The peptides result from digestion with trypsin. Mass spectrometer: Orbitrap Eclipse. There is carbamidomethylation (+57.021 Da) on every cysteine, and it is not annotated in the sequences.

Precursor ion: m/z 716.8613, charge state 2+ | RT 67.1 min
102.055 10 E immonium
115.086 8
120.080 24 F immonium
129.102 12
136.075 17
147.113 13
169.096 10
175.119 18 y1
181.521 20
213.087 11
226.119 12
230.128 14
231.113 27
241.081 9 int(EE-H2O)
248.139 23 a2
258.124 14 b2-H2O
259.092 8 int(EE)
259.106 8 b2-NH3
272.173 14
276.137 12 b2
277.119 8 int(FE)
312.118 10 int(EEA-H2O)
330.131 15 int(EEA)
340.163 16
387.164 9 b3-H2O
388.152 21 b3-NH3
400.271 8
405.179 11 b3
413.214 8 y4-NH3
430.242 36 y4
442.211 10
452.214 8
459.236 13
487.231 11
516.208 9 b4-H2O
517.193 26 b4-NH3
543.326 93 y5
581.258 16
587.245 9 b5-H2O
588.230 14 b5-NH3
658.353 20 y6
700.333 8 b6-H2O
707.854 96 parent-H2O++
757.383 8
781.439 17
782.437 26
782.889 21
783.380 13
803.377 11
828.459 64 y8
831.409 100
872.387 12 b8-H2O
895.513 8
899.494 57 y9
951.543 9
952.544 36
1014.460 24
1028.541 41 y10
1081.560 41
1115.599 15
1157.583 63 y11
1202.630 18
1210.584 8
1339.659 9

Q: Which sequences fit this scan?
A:
1. QFEEALGDLPSAR: 90%

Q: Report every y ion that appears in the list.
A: y1, y4, y5, y6, y8, y9, y10 and y11.